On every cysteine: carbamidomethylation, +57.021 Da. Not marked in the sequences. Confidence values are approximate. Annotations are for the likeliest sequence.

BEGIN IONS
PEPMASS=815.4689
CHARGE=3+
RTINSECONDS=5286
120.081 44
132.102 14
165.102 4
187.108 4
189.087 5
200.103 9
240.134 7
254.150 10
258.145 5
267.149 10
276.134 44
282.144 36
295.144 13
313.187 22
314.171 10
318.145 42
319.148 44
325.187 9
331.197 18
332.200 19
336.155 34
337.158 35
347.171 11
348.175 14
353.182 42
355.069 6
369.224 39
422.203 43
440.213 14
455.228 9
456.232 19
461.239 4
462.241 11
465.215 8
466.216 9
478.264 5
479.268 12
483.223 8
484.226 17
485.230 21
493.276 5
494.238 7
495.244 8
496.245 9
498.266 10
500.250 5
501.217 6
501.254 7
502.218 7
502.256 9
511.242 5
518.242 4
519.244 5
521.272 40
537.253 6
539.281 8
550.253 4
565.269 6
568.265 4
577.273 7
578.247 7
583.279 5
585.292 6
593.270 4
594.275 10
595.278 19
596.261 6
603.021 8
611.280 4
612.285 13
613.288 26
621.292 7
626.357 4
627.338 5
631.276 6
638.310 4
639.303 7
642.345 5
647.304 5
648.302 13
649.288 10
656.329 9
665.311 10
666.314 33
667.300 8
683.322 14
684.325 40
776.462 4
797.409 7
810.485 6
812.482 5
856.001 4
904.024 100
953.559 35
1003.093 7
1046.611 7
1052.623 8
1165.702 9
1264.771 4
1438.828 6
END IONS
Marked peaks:
ion	m/z
int. VAS-H2O	240.134
a3	254.150
int. VAS	258.145
b3	282.144
a4	325.187
b4-NH3	336.155
b4	353.182
y3	369.224
b5-H2O	422.203
b5	440.213
y4	498.266
b6-H2O	521.272
b6	539.281
y5	626.357
y13++	776.462
y7	810.485
y16++	904.024
y17++	953.559
y18++	1003.093
y19++	1046.611
y8	1052.623
y9	1165.702
y10	1264.771
Likeliest peptide: [Gln->pyro-Glu]-QAVASVVPSASSLVIK[GG]ALKEPPR
Chance of being right: 0.98
Molecular formula: C109H186N30O33; Mass error: +2.0 ppm; Matched intensity: 35%; Backbone bonds with an ion: 13 of 22; Source protein: 60s ribosomal protein l12 (A0A0F7SSN8); Location: 68-90; Protein's organism: Phaffia rhodozyma

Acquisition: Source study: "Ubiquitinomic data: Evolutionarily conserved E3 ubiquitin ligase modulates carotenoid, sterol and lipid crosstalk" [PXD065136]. The sample was obtained from Phaffia rhodozyma. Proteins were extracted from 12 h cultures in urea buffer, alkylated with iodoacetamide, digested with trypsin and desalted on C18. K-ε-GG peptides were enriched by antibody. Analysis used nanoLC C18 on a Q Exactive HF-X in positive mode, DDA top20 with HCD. Recorded for this sample: strain: CBS 6938; genotype: wild type; material: cells; time: 12 h culture; extract: K-ε-GG ubiquitin remnant peptide enrichment. Digestion of the proteins employed trypsin. MS/MS on Q Exactive HF-X, fragmentation by HCD.